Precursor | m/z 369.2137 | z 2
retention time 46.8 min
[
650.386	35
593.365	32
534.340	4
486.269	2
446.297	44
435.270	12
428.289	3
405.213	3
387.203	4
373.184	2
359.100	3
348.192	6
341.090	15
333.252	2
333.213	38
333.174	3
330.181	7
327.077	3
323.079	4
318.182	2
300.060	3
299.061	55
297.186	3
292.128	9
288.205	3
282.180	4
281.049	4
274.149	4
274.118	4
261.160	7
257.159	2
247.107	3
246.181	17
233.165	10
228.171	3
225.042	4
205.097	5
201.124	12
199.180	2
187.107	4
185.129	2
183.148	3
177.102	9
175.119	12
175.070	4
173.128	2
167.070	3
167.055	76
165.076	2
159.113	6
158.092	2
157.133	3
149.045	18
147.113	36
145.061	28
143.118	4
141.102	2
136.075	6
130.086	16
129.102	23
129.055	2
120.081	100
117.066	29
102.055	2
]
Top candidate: SGFLSVK
Confidence in the match: 99%
PTMs: none; Elemental formula: C34H56N8O10; From protein: RNA cytidine acetyltransferase (AXG93_4324s1040, A0A176VZV0); Location: 970-976; Protein's organism: Marchantia polymorpha; Order not fixed by the main ion series: none
Labelled peaks:
120.081 immonium F
446.297 y4
333.213 y3
147.113 y1
650.386 y6
593.365 y5
117.066 a2
145.061 b2
129.102 y1-H2O
246.181 y2
130.086 y1-NH3
201.124 LS internal
233.165 FL-CO internal
177.102 GF-CO internal
292.128 b3
330.181 FLS-H2O internal
261.160 FL internal
348.192 FLS internal
159.113 SV-CO internal
205.097 GF internal
187.107 SV internal
387.203 b4-H2O
274.118 b3-H2O
297.186 y5++
428.289 y4-H2O
228.171 y2-H2O
405.213 b4
173.128 LS-CO internal
318.182 GFL internal

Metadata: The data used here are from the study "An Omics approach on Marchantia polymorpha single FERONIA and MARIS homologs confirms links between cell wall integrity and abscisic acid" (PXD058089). The sample comes from Marchantia polymorpha. Sample conditions: run type: fraction series; material: thallus with rhizoids; pooled conditions: Tak-1, Tak-2, Mpfer-1, Mpmri-1; extract: strong cation exchange fractionation; fraction: SCX fraction 8. Enzyme used for proteolysis: trypsin. Fragmentation: HCD; instrument: Q Exactive Plus.